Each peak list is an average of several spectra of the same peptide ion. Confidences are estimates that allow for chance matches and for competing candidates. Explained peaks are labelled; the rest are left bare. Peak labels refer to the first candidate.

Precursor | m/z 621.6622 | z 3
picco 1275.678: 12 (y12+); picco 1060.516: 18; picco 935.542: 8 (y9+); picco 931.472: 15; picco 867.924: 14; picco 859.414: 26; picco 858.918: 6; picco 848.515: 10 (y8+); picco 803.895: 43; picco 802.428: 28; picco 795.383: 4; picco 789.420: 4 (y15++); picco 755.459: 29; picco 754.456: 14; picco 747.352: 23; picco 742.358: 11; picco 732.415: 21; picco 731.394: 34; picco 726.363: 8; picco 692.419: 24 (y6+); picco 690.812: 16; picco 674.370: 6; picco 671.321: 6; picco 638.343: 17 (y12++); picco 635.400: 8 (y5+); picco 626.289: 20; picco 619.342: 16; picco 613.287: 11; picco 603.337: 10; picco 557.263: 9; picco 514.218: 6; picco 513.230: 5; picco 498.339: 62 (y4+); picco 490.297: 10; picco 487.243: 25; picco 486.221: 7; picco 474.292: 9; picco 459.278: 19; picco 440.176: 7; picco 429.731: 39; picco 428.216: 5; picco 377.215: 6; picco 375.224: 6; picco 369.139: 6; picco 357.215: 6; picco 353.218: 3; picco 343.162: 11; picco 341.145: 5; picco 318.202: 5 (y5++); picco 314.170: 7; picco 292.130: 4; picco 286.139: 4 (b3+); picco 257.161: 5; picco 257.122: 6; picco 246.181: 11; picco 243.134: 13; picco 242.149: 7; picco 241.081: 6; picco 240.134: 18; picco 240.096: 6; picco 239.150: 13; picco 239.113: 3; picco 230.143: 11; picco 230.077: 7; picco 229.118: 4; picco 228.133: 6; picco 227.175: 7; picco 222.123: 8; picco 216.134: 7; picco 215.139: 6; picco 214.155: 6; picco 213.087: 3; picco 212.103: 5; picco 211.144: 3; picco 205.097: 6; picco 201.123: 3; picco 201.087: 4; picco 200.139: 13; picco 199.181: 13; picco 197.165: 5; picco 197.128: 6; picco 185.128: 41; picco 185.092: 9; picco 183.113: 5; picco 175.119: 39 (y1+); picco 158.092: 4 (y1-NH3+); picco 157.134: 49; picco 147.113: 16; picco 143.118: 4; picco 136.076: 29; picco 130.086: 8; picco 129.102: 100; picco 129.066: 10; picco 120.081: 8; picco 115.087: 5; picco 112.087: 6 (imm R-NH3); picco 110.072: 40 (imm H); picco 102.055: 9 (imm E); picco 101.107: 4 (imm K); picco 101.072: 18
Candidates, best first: {"N(deam)GLSSKPNESGVGHPILR": "fairly confident, 90%"}
Modifications: deamidation on N1 | Formula: C79H131N25O27 | Share of listed intensity explained: 19% | Source protein: Type I restriction enzyme EcoKI specificity subunit (hsdS, P05719) | Order not fixed by the main ion series: N1-L3, S4-K6, P7-E9, G11-V12, P15-L17

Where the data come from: Organism: Escherichia coli. Precursors were fragmented using HCD.